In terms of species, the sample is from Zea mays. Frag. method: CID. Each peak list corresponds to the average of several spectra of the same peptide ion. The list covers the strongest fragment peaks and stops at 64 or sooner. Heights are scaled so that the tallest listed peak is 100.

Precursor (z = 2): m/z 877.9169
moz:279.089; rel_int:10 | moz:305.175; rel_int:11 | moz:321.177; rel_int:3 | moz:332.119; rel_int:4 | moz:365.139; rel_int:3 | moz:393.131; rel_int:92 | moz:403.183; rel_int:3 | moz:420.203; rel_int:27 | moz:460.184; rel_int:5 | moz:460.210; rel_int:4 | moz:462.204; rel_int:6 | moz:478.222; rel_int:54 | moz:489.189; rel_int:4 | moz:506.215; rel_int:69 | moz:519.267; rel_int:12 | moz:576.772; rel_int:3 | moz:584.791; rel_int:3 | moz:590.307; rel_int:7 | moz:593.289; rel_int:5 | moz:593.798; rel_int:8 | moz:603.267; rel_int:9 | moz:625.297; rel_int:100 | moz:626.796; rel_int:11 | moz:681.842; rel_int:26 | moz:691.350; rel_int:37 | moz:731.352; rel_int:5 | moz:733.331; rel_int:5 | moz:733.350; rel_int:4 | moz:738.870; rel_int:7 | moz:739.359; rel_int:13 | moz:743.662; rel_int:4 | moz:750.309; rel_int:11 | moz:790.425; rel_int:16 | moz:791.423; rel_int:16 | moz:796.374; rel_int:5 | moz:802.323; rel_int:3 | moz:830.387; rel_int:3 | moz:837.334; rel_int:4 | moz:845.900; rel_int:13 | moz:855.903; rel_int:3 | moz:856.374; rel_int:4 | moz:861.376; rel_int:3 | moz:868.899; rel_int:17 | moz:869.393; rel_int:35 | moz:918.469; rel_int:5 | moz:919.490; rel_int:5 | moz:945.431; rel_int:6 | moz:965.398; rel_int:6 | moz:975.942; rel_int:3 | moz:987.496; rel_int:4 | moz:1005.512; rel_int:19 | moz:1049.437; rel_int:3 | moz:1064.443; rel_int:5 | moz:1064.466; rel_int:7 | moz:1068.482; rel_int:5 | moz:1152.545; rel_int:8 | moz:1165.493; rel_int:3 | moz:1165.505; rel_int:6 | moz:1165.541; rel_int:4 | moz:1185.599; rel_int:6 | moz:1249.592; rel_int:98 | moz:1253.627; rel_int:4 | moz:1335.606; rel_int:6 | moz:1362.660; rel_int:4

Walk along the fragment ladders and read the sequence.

The neutral mass calculated from the precursor m/z 877.9169 and charge 2+ is 1753.819 Da.

Starting from water plus a proton (19.018), the y series reads from the C-terminus:
y? 305.175: +286.157 = a gap of unknown composition
y? 420.203: +115.028 = D
y? 519.267: +99.064 = V
y? 590.307: +71.040 = A
y? 691.350: +101.043 = T
y? 790.425: +99.075 = V
y? 918.469: +128.044 = Q
y? 1005.512: +87.043 = S
y? 1152.545: +147.033 = M(+15.99)
y? 1249.592: +97.047 = P
y? 1362.660: +113.068 = L/I
MH+ exceeds the last y ion by 392.17, corresponding to a gap of unknown composition

b ions, from the N-terminus, starting at a proton (1.007):
b2 279.089: +278.082 = possibly D + Y, or M + M(+15.99)
b3 393.131: +114.042 = N
b4 506.215: +113.084 = L/I
b5 603.267: +97.052 = P
b6 750.309: +147.042 = M(+15.99)
b7 837.334: +87.025 = S
b8 965.398: +128.064 = Q
b9 1064.466: +99.068 = V
b10 1165.505: +101.039 = T
b12 1335.606: +170.101 = possibly A + V, or G + L/I

What the steps support is (278.082 Da)NLPM[+15.9949]SQVTAVD(286.157 Da); they leave the rest open. Each L may be isoleucine.

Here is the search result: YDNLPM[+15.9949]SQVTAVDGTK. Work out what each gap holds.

YD weighs 278.090, for the gap of 278.082.
GTK weighs 286.164, for the gap of 286.157.
Peptide mass: 1753.819 Da (calculated).

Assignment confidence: 99%
Identified fragments: 279.089 b2 | 305.175 y3 | 332.119 int PM[+15.9949]S | 365.139 a3 | 393.131 b3 | 403.183 y4-NH3 | 420.203 y4 | 460.184 int PM[+15.9949]SQ | 478.222 a4 | 489.189 b4-NH3 | 506.215 b4 | 519.267 y5 | 576.772 y11²⁺ | 590.307 y6 | 603.267 b5 | 625.297 y12²⁺ | 681.842 y13²⁺ | 691.350 y7 | 738.870 y14²⁺ | 750.309 b6 | 790.425 y8 | 791.423 y8 isotope | 796.374 y15²⁺ | 837.334 b7 | 845.900 precursor-CH4SO²⁺ | 868.899 precursor-H2O²⁺ | 869.393 precursor-NH3²⁺ | 918.469 y9 | 965.398 b8 | 987.496 y10-H2O | 1005.512 y10 | 1064.466 b9 | 1152.545 y11 | 1165.505 b10 | 1185.599 y12-CH4SO | 1249.592 y12 | 1335.606 b12 | 1362.660 y13